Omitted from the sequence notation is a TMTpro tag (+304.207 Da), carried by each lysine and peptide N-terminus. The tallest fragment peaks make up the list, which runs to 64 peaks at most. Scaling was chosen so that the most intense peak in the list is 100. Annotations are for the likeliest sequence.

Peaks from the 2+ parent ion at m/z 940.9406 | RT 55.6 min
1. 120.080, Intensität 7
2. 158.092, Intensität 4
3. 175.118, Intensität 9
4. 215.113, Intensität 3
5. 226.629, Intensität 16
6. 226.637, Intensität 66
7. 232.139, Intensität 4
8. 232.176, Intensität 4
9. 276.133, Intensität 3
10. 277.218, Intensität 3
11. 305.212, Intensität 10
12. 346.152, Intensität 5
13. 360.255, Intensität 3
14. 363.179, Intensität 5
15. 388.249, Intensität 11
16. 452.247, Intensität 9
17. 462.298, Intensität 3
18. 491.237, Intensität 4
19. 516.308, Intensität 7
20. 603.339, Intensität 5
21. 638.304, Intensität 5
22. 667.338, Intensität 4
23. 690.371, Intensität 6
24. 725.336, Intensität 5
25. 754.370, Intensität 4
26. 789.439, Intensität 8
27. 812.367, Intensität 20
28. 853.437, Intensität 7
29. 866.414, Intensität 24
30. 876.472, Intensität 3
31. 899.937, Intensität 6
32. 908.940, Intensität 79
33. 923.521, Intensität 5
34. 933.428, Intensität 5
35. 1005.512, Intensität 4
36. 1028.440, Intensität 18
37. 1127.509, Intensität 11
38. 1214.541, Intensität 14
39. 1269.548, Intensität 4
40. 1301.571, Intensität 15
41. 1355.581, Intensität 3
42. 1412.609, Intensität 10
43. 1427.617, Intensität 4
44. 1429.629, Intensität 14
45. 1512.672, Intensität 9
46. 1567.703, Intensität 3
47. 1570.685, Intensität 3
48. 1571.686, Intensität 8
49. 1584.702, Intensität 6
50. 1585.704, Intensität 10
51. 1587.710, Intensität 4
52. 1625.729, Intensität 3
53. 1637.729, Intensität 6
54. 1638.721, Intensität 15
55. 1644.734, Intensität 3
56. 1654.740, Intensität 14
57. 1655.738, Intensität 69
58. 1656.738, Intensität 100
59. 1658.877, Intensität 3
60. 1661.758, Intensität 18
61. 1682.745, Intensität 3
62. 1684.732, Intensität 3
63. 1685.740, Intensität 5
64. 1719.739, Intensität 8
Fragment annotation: y1 +R = 175.118 | y2 +G = 232.139 | y3 +M = 363.179 | y4 +Q = 491.237 | y5 +F = 638.304 | y6 +S = 725.336 | y7 +S = 812.367 | y9 +SE = 1028.440 | y10 +V = 1127.509 | y11 +S = 1214.541 | y12 +S = 1301.571 | y13 +Q = 1429.629 | b1 +M(ox) = 452.247 | b3 +QS = 667.338 | b4 +S = 754.370 | b5 +V = 853.437 | y1-NH3 = 158.092 | y2-NH3 = 215.113 | y3-NH3 = 346.152 | y13-NH3 = 1412.609 | b2-CH4SO = 516.308 | b3-CH4SO = 603.339 | b4-CH4SO = 690.371 | b5-CH4SO = 789.439 | b6-CH4SO = 876.472 | b7-CH4SO = 1005.512 | parent-CH4SO++ = 908.940 | immonium F = 120.080 | whole tag = 305.212
Possible sequences: {"M(ox)QSSVSESSFQMGR": "99%"}
Error: -3.3 ppm | Protein match: Synaptopodin-2 (Synpo2, Q91YE8) | Residues: 538-551 | Neutral mass: 1879.867 Da

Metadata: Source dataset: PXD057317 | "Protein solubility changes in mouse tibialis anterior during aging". The sample is from Mus musculus. Sample conditions: material: tibialis anterior muscle; fraction: 54. Proteolysis was carried out with trypsin. Fragmentation by HCD; spectra measured on Orbitrap Exploris 480.